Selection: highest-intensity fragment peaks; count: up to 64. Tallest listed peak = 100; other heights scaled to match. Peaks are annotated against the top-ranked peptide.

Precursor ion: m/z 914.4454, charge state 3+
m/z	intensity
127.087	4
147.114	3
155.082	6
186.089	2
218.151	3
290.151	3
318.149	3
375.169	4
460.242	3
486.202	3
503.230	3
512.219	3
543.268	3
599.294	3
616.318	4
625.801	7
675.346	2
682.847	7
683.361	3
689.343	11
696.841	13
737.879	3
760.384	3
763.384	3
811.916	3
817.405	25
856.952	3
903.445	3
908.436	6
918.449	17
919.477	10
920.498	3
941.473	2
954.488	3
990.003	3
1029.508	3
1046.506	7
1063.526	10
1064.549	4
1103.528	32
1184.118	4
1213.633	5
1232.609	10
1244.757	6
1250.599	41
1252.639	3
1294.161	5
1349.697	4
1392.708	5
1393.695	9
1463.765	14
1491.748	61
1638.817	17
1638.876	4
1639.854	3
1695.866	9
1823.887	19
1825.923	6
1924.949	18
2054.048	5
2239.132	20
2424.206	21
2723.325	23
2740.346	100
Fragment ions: 147.11 [y1 +K]; 218.15 [y2 +A]; 689.34 [y6]; 760.38 [y7 +A]; 817.41 [y8 +G]; 918.45 [y9 +T]; 1046.51 [y10 +Q]; 1103.53 [y11 +G]; 1250.60 [y12 +F]; 625.80 [y12^2+]; 1349.70 [y13 +V]; 675.35 [y13^2+]; 990.00 [y18^2+]; 1063.53 [y19^2+ +F]; 2239.13 [y20 +I]; 1184.12 [y21^2+ +Q]; 2424.21 [y22 +G]; 1294.16 [y23^2+ +Y]; 155.08 [b2 +GP]; 318.15 [b3 +Y]; 375.17 [b4 +G]; 503.23 [b5 +Q]; 616.32 [b6 +I]; 763.38 [b7 +F]; 919.48 [b8 +R]; 460.24 [b8^2+]; 1392.71 [b12]; 696.84 [b12^2+]; 1491.75 [b13 +V]; 1638.82 [b14 +F]; 1695.87 [b15 +G]; 1823.89 [b16 +Q]; 1924.95 [b17 +T]; 1029.51 [y10-NH3]; 543.27 [y11-H2O^2+]; 1232.61 [y12-H2O]; 486.20 [b5-NH3]; 599.29 [b6-NH3]; 737.88 [b13-NH3^2+]; 903.45 [b16-H2O^2+]; 954.49 [b17-NH3^2+]; 127.09 [a2]; 290.15 [a3]; 1463.77 [a13]; 908.44 [p-H2O^3+]; 186.09 [internal GQ]
Likeliest peptide: GPYGQIFRPDNFVFGQTGAGNNWAK, confident, 99%
Mass error: -0.1 ppm | Share of listed intensity explained: 71% | Backbone bonds with an ion: 17 of 24 | Termini: one end was not made by the enzyme | Order taken from the database: G1-P2, P9-F12, G20-W23

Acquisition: Origin (species): Diplonema papillatum. The peptides come from proteins digested with trypsin. Instrument used: LTQ Orbitrap Elite. Charge deconvolution was applied to those fragments whose charge was readable.